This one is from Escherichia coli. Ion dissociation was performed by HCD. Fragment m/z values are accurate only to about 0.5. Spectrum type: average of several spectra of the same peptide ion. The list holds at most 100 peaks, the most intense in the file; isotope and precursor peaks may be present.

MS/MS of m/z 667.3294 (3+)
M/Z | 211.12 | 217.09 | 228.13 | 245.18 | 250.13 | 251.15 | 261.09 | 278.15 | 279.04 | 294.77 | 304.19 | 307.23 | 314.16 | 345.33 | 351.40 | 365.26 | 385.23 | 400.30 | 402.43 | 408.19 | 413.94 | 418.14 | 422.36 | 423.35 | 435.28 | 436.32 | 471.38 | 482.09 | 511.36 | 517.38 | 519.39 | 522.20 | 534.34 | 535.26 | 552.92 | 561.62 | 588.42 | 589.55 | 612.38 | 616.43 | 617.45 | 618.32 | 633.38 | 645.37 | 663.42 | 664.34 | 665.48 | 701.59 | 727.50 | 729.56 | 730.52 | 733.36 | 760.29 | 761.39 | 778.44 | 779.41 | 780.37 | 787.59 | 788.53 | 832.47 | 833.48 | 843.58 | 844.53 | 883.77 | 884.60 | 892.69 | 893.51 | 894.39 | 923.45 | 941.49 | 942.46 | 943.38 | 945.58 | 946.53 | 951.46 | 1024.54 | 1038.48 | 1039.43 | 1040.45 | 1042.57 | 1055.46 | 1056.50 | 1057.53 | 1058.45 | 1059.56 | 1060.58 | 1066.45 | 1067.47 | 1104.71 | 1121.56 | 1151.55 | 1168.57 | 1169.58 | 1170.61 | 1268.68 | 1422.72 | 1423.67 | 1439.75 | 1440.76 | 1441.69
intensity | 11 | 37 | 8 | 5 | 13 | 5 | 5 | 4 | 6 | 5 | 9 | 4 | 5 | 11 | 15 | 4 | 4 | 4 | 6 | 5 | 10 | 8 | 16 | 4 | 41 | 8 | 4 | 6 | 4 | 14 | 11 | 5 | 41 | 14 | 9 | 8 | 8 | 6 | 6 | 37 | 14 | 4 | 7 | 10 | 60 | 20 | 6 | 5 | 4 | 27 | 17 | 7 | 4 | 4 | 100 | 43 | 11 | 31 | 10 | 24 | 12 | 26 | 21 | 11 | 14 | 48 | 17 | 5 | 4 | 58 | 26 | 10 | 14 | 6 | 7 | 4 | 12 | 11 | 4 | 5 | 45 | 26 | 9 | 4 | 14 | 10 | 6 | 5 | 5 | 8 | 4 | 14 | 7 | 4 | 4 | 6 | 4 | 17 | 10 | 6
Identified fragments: y6 (778.44), y5 (663.42), y7 (941.49), y15++ (892.69), y8 (1055.46), y6 iso1 (779.41), y4 (534.34), y3 (435.28), b2 (217.09), y13++ (787.59), y7 iso1 (942.46), y8 iso1 (1056.50), y5 iso1 (664.34), y4-NH3 (517.38), b10 (1059.56), b9 (945.58), y4 iso1 (535.26), y8-NH3 (1038.48), y8-H2O++ or y13-H2O+++ (519.39), b8++ (413.94), y5-H2O (645.37), b10 iso1 (1060.58), y2 (304.19), y3 iso1 (436.32), b9 iso1 (946.53), b6 (612.38), b10-NH3 (1042.57), b3 (314.16), b7 (727.50), y7++ (471.38), y7-H2O (923.45)
ID: SEPIKGDVL(+6)NYDEVMER
Confidence in the match: very strong
Modifications: a heavy SILAC label on L9; Calculated mass: 1998.9664 Da; Explained intensity: 54%; Bond coverage: 13 of 16; Source protein: Formate acetyltransferase 1 (pflB, P09373); Residues whose order the peaks leave open: S1-E2, K5-G6, E16-R17